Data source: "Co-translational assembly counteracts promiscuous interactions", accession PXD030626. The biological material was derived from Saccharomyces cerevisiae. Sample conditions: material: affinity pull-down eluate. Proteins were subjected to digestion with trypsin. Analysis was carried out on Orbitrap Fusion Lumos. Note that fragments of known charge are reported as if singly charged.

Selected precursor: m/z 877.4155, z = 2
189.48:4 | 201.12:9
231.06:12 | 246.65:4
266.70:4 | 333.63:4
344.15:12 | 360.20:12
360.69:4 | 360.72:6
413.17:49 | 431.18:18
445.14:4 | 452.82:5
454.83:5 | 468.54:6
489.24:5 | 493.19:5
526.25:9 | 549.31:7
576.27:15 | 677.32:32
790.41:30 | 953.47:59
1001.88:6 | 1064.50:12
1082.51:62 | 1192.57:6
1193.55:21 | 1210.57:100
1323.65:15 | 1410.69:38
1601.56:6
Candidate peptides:
  DDISIQEYLTSEANR	very high, 99%
Elemental formula: C73H116N20O30; Explained intensity: 88%; Bonds covered: 11 of 14; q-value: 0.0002; From protein: Acetyl-CoA carboxylase (ACC1, Q00955); Position in protein: 1349-1363; Protein's organism: Saccharomyces cerevisiae; Precursor neutral mass: 1752.816 Da; Order taken from the database: A13-R15
Ions assigned: 201.12 internal IS, 231.06 b2, 344.15 b3, 360.20 y3, 413.17 b4-H2O, 431.18 b4, 489.24 y4, 526.25 b5-H2O, 576.27 y5, 677.32 y6, 790.41 y7, 953.47 y8, 1064.50 y9-H2O, 1082.51 y9, 1192.57 y10-H2O, 1193.55 y10-NH3, 1210.57 y10, 1323.65 y11, 1410.69 y12